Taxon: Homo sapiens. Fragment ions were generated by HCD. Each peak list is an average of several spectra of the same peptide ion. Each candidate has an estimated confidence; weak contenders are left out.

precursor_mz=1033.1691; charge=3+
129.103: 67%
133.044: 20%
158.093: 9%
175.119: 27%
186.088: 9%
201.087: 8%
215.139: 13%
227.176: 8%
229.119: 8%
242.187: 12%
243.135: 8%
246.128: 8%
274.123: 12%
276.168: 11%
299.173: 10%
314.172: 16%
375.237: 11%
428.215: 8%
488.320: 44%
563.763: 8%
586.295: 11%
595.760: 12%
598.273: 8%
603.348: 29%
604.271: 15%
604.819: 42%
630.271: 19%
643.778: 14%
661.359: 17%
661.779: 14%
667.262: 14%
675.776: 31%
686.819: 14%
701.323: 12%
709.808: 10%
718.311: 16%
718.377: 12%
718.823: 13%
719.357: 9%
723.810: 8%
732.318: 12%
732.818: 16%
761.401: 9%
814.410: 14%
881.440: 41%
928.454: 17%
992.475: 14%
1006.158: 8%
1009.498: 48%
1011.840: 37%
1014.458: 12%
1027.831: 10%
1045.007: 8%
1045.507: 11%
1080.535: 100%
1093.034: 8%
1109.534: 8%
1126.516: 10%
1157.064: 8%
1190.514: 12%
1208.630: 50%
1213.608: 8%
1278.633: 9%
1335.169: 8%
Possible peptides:
1. LDNSRDLNM[Oxidation]DC[Carbamidomethyl]IIAEIKAQYDDIVTR	very high
Mods: oxidation on M9 and carbamidomethylation on C11
Chemical formula: C129H213N37O47S2
Monoisotopic mass: 3096.4856 Da
Backbone bonds with an ion: 20 of 25
Order not shown by the fragments: L1-D2, N3-R5, M9-D10, A14-E15
Marked peaks:
175.119 → y1
276.168 → y2
375.237 → y3
488.320 → y4
603.348 → y5
718.377 → y6
881.440 → y7
1009.498 → y8
1080.535 → y9
1208.630 → y10
604.819 → y10 2+
661.359 → y11 2+
761.401 → y13 2+
229.119 → b2
586.295 → b5
701.323 → b6
814.410 → b7
928.454 → b8
1190.514 → b10
595.760 → b10 2+
675.776 → b11 2+
732.318 → b12 2+
1045.007 → b18 2+
158.093 → y1-NH3
992.475 → y8-NH3
1126.516 → b10-CH4SO
667.262 → b11-NH3 2+
723.810 → b12-NH3 2+
1011.840 → prec-CH4SO 3+
201.087 → int(AE)
215.139 → int(EI-CO)
227.176 → int(II)
242.187 → int(IK)
243.135 → int(EI)
246.128 → int(C[Carbamidomethyl]I-CO)
274.123 → int(C[Carbamidomethyl]I)
314.172 → int(IAE)
133.044 → imm C(cam)
732.818 → b12 2+ isotope
1045.507 → b18 2+ isotope